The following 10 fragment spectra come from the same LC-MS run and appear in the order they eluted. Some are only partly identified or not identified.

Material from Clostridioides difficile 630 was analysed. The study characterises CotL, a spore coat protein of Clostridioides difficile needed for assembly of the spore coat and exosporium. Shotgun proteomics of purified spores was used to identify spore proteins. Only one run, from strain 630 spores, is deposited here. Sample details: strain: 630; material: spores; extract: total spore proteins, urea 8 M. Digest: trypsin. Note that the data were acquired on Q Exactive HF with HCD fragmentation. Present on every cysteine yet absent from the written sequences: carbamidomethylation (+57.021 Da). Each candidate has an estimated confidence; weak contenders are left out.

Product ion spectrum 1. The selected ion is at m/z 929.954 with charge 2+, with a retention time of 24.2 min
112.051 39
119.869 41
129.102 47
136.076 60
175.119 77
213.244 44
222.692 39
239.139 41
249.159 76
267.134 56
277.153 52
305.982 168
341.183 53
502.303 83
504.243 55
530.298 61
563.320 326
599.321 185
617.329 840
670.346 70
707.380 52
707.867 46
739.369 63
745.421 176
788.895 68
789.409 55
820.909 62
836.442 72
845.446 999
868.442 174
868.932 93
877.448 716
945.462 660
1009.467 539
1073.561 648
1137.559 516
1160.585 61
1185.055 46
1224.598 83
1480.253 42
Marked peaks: -
Call: no reliable match

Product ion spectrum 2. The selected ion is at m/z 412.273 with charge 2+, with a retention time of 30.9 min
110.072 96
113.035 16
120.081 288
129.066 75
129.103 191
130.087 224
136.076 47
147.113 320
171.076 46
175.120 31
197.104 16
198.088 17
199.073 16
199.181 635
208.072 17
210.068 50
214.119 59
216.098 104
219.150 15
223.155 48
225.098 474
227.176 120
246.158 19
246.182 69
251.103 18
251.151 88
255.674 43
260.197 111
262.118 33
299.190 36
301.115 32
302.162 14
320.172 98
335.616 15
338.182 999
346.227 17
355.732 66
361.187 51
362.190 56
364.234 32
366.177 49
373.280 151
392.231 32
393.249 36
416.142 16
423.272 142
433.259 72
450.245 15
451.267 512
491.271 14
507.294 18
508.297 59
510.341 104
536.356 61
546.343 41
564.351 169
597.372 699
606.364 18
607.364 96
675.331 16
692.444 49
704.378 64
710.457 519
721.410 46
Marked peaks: y1 +K at 147.113, y2 +I at 260.197, y3 +I at 373.280, y4 +H at 510.341, y4 2+ at 255.674, y5 +S at 597.372, y5 2+ at 299.190, y6 +L at 710.457, y6 2+ at 355.732, b2 +IL at 227.176, b4 +SH at 451.267, b5 +I at 564.351, y1-H2O at 129.103, y1-NH3 at 130.087, y6-H2O at 692.444, b4-H2O at 433.259, b5-H2O at 546.343, a2 at 199.181, a4 at 423.272, a5 at 536.356, int(SH-CO) at 197.104, int(HI-CO) at 223.155, int(SH) at 225.098, int(HI) at 251.151, int(LSH-H2O) at 320.172, int(LSH) at 338.182, int(HII) at 364.234, immonium H at 110.072
Call: ILSHIIK 0.90
Calculated monoisotopic mass: 822.5327 Da
Protein match: Stage III sporulation protein AA (spoIIIAA, Q18B54)
Order taken from the database: none

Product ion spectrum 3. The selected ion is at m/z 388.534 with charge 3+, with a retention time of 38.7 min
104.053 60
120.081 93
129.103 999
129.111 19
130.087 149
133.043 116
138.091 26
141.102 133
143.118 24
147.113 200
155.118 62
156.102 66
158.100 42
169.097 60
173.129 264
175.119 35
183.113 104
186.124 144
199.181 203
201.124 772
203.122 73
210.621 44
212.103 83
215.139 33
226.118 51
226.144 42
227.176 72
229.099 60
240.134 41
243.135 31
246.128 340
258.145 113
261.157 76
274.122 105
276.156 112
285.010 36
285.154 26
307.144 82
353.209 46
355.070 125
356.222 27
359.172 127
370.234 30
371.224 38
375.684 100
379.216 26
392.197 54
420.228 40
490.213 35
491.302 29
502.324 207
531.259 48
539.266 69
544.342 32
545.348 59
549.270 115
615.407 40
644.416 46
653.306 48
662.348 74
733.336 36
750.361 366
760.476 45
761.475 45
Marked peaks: y1 +K at 147.113, y2 +N at 261.157, y3 +M at 392.197, y4 +F at 539.266, y5 +N at 653.306, y6 +P at 750.361, y6 2+ at 375.684, y1-H2O at 129.103, y1-NH3 at 130.087, y6-NH3 at 733.336, a2 at 201.124, a3 at 258.145, int(PNF) at 359.172, int(PNFM) at 490.213, immonium M at 104.053, immonium F at 120.081
Call: DLGKPNFMNK 0.99
Calculated monoisotopic mass: 1162.5805 Da
Protein match: NADPH-dependent FMN reductase (CD630_18070, Q187B8)
Order taken from the database: D1-K4

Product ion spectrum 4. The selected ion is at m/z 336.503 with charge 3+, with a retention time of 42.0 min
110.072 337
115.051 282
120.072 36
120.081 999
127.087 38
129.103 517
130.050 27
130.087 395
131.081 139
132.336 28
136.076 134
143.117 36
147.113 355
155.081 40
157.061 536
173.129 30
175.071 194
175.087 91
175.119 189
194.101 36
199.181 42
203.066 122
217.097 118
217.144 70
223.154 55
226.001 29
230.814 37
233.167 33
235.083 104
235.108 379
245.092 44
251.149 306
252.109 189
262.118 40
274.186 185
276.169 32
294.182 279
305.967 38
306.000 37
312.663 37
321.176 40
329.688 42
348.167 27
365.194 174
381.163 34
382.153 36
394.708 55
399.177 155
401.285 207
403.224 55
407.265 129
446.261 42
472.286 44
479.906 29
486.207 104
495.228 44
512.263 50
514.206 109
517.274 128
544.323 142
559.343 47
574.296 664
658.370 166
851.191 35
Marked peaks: -
Call: no confident match

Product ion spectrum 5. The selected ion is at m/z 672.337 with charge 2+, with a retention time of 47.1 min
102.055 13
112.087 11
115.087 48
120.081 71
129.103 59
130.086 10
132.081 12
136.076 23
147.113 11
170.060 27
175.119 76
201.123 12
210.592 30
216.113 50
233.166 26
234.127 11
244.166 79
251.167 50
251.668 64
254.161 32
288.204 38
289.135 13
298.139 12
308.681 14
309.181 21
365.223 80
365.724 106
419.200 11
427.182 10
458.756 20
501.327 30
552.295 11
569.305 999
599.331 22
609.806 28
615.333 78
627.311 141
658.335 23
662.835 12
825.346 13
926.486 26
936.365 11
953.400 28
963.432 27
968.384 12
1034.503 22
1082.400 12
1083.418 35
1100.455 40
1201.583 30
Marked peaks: -
Call: none found

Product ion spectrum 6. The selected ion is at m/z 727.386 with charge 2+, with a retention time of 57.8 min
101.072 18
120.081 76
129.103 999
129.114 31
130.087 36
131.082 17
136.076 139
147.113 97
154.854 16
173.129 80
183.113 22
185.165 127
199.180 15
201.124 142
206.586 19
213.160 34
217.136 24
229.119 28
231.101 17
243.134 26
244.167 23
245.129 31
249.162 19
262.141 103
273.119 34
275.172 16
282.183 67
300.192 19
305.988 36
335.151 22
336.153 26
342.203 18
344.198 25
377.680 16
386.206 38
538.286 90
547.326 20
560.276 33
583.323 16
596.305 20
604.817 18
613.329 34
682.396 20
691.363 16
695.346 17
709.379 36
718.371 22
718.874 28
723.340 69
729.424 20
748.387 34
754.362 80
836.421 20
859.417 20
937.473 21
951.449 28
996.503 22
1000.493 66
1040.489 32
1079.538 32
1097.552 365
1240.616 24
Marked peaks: y1 +K at 147.113, y2 +D at 262.141, y4 +YI at 538.286, y6 +TD at 754.362, y6 2+ at 377.680, y8 +FV at 1000.493, y9 +P at 1097.552, y10 2+ +K at 613.329, b2 +EV at 229.119, b9 at 1079.538, y1-H2O at 129.103, y1-NH3 at 130.087, y10-NH3 2+ at 604.817, b5-H2O at 583.323, b6-H2O at 682.396, a2 at 201.124, precursor-H2O 2+ at 718.371, precursor-NH3 2+ at 718.874, int(PFV) at 344.198, int(PFVTDY) at 723.340, immonium F at 120.081, immonium Y at 136.076
Call: EVKPFVTDYIDK 0.90
Calculated monoisotopic mass: 1452.7500 Da
Protein match: Transmembrane protein (CD630_35220, Q181C2)
Order taken from the database: E1-V2, F5-V6, T7-D8

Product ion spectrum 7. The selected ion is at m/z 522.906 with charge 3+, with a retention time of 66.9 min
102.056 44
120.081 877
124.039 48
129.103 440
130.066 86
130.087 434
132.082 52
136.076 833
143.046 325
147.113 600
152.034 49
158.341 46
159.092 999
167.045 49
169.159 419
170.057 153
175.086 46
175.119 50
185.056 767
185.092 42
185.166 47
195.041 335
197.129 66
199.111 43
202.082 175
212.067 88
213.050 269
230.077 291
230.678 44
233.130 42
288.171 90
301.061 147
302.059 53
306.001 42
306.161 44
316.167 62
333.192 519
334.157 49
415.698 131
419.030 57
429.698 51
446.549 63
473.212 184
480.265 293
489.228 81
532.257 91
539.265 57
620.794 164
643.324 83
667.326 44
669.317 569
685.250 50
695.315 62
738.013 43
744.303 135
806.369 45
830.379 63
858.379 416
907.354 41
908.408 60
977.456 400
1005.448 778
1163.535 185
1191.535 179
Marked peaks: y1 +K at 147.113, y2 +W at 333.192, y3 +F at 480.265, y4 +Y at 643.324, y7 2+ +RDY at 539.265, y8 2+ +Y at 620.794, y9 2+ +P at 669.317, y9 3+ at 446.549, b2 +DN at 230.077, y1-H2O at 129.103, y1-NH3 at 130.087, y2-NH3 at 316.167, b2-H2O at 212.067, b2-NH3 at 213.050, b7-NH3 at 907.354, a2 at 202.082, int(FW-CO) at 306.161, int(FW) at 334.157, int(PYRDY) at 695.315, int(PYRDYY) at 858.379, immonium F at 120.081, immonium Y at 136.076, immonium W at 159.092
Call: DNPYRDYYFWK 0.98
Calculated monoisotopic mass: 1565.6939 Da
Protein match: Trehalose-6-phosphate hydrolase (treA, Q184S7)
Order taken from the database: D1-N2, R5-Y7

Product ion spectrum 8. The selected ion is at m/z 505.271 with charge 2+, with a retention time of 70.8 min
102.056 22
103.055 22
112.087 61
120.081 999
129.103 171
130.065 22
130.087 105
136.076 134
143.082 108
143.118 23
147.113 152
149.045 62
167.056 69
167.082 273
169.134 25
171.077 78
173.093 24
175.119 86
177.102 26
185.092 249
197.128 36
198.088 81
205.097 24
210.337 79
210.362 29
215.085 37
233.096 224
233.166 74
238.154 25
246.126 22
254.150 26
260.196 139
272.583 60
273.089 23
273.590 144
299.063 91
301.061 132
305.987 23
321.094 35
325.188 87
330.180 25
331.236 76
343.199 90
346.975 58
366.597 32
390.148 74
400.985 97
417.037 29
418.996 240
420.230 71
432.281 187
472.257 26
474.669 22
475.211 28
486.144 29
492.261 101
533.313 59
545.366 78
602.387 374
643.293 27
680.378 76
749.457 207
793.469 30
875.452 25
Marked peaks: y1 +K at 147.113, y2 +I at 260.196, y3 +A at 331.236, y4 +T at 432.281, y5 +L at 545.366, y6 +G at 602.387, y7 +F at 749.457, y1-H2O at 129.103, y1-NH3 at 130.087, b3-H2O at 390.148, a1 at 102.056, a2 at 233.096, int(TA) at 173.093, int(FG-CO) at 177.102, int(FG) at 205.097, int(GLTA) at 343.199, immonium F at 120.081
Call: EMFGLTAIK 0.99
Calculated monoisotopic mass: 1008.5314 Da
Protein match: Ethanolamine ammonia-lyase large subunit (eutB, Q187M3)
Order taken from the database: E1-M2

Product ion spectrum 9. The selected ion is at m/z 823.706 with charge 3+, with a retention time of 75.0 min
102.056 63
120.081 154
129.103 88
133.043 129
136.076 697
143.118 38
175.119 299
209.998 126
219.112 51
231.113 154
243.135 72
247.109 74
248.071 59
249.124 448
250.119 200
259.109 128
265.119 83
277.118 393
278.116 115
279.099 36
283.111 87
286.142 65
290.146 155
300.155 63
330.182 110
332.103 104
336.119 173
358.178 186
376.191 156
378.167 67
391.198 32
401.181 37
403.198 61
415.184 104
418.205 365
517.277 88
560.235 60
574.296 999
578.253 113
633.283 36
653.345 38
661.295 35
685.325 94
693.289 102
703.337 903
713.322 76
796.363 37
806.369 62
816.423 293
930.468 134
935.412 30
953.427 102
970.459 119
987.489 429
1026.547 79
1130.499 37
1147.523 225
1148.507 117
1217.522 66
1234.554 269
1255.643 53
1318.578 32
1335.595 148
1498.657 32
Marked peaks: -
Call: unassigned

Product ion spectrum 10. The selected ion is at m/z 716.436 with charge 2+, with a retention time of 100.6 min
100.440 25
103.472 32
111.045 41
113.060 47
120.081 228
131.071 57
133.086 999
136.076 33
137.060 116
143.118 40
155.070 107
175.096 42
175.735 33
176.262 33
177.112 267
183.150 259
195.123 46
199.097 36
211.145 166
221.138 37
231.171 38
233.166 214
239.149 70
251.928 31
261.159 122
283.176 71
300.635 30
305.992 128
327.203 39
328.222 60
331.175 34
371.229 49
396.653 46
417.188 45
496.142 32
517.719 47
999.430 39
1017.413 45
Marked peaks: -
Call: unassigned